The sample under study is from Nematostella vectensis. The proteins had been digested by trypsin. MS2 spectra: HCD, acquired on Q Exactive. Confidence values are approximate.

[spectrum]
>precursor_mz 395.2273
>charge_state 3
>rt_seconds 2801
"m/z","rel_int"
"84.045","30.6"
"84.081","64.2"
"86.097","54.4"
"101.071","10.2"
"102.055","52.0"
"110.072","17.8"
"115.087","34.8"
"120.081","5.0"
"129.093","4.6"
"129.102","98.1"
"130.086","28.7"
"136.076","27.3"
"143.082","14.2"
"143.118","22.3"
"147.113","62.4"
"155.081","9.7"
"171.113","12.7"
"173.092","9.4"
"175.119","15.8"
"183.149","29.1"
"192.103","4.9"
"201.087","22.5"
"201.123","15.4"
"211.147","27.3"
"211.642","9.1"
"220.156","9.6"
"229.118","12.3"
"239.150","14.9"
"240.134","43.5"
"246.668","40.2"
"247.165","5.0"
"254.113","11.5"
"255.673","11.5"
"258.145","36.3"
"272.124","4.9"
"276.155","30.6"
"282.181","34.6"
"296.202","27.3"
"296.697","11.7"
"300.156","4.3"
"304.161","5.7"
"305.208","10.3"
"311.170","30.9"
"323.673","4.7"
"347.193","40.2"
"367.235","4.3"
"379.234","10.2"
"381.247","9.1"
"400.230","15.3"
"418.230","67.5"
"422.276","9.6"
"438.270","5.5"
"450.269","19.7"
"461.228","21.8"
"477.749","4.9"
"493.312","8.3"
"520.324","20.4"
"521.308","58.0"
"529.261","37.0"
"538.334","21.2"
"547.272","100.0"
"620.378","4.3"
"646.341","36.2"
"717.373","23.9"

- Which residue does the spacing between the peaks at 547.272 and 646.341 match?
  The residue matching the gap of 99.069 is valine (V), residue mass 99.068.

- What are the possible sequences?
  - QKPIAVEAAEK, 99%

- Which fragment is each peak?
  84.045 is immonium E-H2O | 84.081 is immonium K-NH3 | 86.097 is immonium L/I | 101.071 is a_1 | 102.055 is immonium E | 115.087 is internal AA-CO | 120.081 is b_2-H2O++ | 129.102 is y_1-H2O | 130.086 is y_1-NH3 | 143.082 is internal AA | 143.118 is internal AV-CO | 147.113 is y_1 | 171.113 is internal AV | 173.092 is internal EA-CO | 201.087 is internal EA | 201.123 is internal VE-CO | 229.118 is internal VE | 239.150 is b_2-H2O | 240.134 is b_2-NH3 | 254.113 is internal EAA-H2O | 258.145 is y_2-H2O | 272.124 is internal EAA | 276.155 is y_2 | 282.181 is internal PIA | 300.156 is internal AVE | 323.673 is y_6++ | 347.193 is y_3 | 381.247 is internal PIAV | 418.230 is y_4 | 450.269 is b_4-NH3 | 520.324 is b_5-H2O | 521.308 is b_5-NH3 | 529.261 is y_5-H2O | 538.334 is b_5 | 547.272 is y_5 | 620.378 is b_6-NH3 | 646.341 is y_6 | 717.373 is y_7

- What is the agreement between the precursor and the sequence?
  Theory gives m/z 395.2276; the error is then -0.6 ppm.

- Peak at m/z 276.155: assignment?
  It is y_2 at m/z 276.155: the last 2 residues (EK), charge 1+.

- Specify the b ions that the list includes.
  b5.

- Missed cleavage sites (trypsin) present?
  No.